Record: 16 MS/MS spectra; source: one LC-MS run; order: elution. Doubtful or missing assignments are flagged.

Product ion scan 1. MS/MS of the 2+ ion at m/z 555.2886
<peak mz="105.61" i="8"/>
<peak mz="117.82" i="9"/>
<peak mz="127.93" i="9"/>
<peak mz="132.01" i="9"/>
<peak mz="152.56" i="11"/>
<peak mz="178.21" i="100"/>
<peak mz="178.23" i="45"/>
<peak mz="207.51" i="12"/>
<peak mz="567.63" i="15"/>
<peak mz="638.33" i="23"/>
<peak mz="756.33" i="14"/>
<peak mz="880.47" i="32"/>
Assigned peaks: y5 638.33 | y6 880.47
Shortlist:
1. TQK[GG]TAYQR | 0.80

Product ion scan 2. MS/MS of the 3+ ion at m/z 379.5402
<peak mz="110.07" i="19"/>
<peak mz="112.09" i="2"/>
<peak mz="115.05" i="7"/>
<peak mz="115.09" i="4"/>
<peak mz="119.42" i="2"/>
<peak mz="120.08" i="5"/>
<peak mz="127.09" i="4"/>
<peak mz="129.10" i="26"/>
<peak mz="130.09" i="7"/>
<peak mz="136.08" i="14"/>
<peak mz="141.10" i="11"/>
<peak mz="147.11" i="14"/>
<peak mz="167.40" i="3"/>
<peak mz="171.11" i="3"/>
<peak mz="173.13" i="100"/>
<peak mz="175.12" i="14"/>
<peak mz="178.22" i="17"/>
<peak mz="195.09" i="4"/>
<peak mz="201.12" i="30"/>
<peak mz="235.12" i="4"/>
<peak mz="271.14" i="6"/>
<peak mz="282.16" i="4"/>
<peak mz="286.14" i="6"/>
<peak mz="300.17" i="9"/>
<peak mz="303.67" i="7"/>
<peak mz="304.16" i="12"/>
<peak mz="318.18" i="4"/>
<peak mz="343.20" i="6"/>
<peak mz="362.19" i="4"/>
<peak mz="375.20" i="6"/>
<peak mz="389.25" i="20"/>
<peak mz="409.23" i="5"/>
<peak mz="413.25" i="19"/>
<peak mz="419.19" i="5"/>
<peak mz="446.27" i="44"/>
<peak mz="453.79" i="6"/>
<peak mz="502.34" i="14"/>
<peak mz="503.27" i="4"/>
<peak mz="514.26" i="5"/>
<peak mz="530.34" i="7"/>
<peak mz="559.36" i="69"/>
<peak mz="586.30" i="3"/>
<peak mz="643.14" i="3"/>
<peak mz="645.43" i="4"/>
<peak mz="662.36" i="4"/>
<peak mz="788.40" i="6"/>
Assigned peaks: nothing assigned
Shortlist: unknown

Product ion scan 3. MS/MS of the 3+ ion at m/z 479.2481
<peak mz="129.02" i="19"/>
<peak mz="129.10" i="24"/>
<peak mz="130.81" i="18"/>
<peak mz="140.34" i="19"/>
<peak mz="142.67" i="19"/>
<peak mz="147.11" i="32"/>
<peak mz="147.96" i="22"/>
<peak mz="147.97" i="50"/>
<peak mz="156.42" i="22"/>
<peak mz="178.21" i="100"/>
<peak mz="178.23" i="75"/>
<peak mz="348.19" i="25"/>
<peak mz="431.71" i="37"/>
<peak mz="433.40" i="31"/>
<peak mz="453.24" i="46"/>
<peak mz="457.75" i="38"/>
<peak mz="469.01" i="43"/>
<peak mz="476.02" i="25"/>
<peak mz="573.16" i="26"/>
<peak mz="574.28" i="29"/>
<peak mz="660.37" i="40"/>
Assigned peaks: nothing assigned
Shortlist: unassigned

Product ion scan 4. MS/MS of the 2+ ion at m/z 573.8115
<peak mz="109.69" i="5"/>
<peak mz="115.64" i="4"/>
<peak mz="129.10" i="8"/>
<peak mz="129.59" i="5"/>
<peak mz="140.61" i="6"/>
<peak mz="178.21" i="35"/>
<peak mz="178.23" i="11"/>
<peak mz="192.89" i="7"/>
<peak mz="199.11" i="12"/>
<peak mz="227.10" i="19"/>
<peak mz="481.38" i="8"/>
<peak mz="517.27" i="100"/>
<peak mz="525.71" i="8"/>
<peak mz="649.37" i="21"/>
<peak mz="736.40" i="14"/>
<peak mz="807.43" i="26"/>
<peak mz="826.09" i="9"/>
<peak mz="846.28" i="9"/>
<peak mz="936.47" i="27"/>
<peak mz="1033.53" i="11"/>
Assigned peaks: y1-H2O 129.10 | int. PE-CO 199.11 | int. PE 227.10 | y9 2+ 517.27 | y5 649.37 | y6 736.40 | y7 807.43 | y8 936.47 | y9 1033.53
Shortlist:
1. IPEASLNFQK | 0.95

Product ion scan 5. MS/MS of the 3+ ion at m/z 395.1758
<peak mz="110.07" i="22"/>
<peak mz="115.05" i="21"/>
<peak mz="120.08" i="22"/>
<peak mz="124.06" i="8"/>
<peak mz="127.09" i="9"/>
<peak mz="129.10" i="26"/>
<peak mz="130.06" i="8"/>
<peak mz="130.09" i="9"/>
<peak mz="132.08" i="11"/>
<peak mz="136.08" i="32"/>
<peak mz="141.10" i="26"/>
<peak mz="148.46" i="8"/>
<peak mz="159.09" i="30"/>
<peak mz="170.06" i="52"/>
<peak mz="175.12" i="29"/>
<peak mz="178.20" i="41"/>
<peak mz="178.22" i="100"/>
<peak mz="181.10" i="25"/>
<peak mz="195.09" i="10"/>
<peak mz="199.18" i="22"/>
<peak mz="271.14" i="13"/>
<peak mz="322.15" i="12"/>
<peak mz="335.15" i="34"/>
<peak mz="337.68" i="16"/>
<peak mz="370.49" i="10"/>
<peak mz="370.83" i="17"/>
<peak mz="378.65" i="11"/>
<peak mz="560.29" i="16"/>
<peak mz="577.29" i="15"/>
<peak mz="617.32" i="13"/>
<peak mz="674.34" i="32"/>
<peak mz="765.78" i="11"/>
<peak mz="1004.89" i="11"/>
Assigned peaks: Imm-Y 136.08 | Imm-W 159.09 | y1 175.12 | a2 322.15 | y2 335.15 | y4 2+ 337.68 | y3 577.29 | y4 674.34
Shortlist:
1. WYC[Carbamidomethyl]PK[GG]C[Carbamidomethyl]R | 0.80

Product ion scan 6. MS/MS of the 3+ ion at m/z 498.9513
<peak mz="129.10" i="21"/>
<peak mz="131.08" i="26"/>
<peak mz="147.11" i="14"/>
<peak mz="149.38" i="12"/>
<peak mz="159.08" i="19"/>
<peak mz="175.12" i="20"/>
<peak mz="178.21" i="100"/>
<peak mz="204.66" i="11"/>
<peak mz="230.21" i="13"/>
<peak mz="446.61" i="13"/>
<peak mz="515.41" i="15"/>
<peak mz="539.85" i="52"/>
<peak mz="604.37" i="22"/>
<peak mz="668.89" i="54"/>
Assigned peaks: a2 131.08 | b2 159.08 | y1 175.12 | y8 2+ 539.85 | y9 2+ 604.37 | y10 2+ 668.89
Shortlist:
1. SAEEPVVRPK[GG]IR | 0.90

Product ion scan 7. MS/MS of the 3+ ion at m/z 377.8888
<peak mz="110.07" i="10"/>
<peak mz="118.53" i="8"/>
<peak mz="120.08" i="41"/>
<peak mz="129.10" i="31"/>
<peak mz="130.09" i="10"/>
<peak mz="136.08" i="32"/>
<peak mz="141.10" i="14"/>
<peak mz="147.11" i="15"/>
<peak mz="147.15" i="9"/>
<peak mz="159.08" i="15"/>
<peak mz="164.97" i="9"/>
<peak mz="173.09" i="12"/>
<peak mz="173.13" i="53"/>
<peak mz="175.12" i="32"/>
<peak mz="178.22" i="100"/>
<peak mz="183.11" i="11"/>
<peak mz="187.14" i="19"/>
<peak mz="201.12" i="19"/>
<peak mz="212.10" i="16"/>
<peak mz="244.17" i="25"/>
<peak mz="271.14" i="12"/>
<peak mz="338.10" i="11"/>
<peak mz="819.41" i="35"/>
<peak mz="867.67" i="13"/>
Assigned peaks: nothing assigned
Shortlist: unidentified

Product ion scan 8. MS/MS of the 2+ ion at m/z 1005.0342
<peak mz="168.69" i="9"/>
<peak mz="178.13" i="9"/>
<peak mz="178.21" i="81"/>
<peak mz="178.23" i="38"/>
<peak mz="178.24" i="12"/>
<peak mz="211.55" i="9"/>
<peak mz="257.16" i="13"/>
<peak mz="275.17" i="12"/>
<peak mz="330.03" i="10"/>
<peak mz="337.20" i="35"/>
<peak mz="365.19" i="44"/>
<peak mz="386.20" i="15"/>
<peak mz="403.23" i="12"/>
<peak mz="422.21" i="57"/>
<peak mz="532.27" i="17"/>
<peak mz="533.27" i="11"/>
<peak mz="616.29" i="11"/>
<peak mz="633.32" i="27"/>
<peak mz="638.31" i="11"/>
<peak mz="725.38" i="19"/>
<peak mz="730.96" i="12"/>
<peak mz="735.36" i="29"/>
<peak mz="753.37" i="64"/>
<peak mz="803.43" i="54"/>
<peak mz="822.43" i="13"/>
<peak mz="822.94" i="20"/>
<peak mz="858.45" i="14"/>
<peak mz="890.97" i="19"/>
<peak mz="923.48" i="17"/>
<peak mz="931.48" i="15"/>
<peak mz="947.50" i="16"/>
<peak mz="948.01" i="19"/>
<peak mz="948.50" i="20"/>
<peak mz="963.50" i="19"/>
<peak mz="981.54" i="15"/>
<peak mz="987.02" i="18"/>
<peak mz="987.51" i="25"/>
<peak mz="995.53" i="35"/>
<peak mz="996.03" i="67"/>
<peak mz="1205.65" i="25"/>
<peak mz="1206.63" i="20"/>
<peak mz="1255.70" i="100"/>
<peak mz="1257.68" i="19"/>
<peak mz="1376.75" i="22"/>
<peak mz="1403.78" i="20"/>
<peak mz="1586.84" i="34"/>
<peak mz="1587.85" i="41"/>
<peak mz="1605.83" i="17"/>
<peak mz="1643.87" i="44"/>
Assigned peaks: nothing assigned
Shortlist: no reliable match

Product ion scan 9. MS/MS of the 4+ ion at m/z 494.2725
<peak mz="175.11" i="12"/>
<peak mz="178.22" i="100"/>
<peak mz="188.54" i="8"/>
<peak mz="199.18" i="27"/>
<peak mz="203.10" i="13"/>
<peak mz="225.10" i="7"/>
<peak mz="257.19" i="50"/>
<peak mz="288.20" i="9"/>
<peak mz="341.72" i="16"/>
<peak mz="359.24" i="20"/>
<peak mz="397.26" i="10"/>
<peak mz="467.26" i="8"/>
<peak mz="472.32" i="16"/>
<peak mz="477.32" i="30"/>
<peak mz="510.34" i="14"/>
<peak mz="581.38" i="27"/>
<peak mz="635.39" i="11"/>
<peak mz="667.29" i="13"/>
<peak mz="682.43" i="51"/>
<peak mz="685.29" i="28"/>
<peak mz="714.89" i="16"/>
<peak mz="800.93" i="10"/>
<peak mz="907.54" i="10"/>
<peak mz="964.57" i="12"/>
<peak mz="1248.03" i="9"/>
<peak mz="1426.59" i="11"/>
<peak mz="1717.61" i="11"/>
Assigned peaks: nothing assigned
Shortlist: no peptide assigned

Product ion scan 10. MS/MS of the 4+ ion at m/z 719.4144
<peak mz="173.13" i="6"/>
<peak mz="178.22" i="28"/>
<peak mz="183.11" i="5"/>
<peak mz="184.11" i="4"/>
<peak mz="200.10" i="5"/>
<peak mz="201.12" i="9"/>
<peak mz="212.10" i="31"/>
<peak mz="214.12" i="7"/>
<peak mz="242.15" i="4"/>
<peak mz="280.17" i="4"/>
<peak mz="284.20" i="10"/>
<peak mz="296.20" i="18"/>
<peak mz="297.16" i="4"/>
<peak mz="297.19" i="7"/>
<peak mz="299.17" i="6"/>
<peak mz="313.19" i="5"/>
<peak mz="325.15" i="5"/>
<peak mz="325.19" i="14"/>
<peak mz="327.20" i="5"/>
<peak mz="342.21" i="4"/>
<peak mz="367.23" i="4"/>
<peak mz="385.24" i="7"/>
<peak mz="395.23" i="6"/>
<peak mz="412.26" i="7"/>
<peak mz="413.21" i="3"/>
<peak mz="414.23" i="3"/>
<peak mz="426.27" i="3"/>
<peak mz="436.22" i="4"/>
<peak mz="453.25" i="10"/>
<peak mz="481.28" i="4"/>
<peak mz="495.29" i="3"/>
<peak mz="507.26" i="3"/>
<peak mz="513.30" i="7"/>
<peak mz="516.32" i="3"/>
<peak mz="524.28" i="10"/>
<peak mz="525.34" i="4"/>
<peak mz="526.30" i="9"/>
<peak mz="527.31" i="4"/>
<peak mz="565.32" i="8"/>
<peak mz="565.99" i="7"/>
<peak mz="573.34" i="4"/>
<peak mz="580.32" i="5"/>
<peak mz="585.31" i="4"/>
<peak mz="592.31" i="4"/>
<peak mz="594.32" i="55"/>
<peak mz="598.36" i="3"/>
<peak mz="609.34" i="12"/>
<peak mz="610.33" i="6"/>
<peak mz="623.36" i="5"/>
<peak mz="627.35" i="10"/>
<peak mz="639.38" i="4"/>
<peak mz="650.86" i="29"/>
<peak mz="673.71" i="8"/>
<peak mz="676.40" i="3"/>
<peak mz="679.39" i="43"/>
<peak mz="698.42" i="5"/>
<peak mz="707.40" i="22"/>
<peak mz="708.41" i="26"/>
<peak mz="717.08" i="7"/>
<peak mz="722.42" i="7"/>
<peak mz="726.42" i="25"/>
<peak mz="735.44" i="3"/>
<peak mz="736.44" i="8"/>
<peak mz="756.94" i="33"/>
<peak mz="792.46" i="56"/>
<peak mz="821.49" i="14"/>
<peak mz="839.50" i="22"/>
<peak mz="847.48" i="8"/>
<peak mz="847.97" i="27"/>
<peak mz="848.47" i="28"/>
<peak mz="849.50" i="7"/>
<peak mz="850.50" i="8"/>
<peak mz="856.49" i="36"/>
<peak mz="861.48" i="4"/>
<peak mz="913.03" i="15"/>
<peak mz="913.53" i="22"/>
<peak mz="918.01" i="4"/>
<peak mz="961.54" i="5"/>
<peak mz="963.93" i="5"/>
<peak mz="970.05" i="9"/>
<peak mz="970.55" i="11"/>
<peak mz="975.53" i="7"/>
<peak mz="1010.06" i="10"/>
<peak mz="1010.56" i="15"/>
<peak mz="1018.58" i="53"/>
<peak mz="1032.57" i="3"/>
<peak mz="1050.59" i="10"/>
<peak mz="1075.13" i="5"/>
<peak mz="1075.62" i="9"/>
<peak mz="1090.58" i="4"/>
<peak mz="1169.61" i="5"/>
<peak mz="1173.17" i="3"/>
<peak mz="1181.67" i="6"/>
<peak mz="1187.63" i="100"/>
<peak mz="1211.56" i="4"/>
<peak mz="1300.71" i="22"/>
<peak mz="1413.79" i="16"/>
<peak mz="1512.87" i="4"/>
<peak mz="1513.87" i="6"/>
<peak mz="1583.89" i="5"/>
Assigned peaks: nothing assigned
Shortlist: none found

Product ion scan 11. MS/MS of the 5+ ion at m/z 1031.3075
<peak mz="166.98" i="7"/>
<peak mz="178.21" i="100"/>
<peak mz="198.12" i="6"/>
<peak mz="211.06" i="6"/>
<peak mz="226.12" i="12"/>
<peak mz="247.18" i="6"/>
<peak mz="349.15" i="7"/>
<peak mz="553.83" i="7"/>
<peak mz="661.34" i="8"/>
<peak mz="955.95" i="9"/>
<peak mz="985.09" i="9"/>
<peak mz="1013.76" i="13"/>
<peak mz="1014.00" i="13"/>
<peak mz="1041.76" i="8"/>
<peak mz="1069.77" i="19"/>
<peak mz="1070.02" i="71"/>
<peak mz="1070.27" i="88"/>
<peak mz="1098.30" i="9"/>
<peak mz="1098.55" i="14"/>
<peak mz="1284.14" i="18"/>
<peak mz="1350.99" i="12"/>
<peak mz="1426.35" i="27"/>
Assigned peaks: nothing assigned
Shortlist: no reliable match

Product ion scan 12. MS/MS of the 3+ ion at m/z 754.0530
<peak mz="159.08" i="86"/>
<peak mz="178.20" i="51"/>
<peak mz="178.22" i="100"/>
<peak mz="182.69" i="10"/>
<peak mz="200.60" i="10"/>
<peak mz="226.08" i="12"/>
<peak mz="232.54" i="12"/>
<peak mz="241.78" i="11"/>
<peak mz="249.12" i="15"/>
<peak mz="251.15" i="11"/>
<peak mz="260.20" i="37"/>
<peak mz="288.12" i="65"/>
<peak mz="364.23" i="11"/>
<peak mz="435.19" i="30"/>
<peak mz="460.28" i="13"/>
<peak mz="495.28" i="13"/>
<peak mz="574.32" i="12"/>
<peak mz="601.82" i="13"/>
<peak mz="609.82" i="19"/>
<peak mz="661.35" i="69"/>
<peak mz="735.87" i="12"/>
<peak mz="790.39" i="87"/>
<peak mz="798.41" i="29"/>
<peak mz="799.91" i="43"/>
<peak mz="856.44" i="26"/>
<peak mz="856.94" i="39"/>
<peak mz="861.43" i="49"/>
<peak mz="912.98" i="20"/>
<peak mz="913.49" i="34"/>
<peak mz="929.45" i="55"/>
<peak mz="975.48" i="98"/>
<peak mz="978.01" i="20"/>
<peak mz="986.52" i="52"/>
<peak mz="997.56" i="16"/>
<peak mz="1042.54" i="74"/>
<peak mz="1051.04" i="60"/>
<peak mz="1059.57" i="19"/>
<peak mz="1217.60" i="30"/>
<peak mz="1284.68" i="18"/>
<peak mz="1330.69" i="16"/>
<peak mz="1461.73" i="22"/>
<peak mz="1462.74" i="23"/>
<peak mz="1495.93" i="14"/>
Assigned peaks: nothing assigned
Shortlist: unidentified

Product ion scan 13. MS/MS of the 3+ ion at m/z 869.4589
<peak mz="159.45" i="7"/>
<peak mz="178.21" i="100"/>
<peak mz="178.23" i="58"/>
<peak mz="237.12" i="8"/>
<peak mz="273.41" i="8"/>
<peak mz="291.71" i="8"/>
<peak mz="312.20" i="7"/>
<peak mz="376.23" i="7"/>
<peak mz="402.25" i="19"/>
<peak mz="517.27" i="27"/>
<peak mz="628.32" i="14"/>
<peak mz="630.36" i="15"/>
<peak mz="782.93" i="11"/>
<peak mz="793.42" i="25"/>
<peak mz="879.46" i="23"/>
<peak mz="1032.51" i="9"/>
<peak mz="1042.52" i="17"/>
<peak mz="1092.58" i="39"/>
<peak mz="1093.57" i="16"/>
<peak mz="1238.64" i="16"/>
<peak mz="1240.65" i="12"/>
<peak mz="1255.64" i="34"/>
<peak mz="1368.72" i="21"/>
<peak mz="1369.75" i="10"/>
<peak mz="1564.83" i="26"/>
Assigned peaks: nothing assigned
Shortlist: no reliable match

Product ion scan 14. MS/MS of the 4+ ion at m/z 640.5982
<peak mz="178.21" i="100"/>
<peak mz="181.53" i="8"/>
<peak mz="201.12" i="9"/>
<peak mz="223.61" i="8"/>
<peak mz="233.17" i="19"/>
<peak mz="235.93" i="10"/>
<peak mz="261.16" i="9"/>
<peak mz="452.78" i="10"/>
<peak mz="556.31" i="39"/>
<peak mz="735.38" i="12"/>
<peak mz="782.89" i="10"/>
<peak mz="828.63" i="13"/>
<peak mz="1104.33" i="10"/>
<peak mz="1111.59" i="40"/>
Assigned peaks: a2 233.17 | b2 261.16 | y8 2+ 556.31 | y12-NH3 2+ 782.89 | y8 1111.59
Shortlist:
1. LFVTGLFSLNQDIPAFK[GG]EHLR | 0.60

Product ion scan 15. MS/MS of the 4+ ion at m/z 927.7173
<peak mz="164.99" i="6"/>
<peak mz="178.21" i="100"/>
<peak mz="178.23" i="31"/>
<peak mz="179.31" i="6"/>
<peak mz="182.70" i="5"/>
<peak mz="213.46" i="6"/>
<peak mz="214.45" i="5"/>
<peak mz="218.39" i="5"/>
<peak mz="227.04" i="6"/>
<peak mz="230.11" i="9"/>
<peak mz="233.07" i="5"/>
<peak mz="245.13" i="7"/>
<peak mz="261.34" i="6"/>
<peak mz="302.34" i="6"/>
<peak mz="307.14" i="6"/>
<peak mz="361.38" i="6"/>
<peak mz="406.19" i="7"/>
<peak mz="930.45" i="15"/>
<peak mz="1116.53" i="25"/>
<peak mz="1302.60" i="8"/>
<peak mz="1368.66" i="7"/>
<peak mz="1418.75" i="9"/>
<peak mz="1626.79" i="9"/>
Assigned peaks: nothing assigned
Shortlist: unidentified

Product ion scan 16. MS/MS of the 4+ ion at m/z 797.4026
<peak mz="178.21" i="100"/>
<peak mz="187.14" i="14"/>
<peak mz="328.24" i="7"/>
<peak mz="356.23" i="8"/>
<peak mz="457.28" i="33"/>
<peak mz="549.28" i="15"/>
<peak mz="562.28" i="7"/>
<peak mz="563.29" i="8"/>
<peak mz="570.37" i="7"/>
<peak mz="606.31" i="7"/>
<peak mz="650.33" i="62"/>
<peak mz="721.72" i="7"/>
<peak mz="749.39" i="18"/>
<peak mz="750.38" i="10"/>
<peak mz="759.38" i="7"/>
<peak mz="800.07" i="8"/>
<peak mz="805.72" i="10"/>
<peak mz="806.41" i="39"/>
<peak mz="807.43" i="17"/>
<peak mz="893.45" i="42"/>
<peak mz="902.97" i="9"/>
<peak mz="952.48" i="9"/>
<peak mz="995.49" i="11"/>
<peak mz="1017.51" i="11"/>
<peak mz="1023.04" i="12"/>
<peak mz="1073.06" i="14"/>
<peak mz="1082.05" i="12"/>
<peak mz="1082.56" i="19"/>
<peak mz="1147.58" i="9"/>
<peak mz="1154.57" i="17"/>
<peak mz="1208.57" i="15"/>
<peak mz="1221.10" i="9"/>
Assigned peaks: nothing assigned
Shortlist: no peptide assigned

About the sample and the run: The sample derives from Homo sapiens. Sample conditions: strain: HEK293T; material: cells; genotype: mysterin RING finger mutant (H4014N) overexpression; extract: K-ε-GG ubiquitin remnant peptide enrichment. The proteins were cleaved with trypsin. Spectra were acquired by HCD fragmentation; the instrument was Orbitrap Fusion Lumos.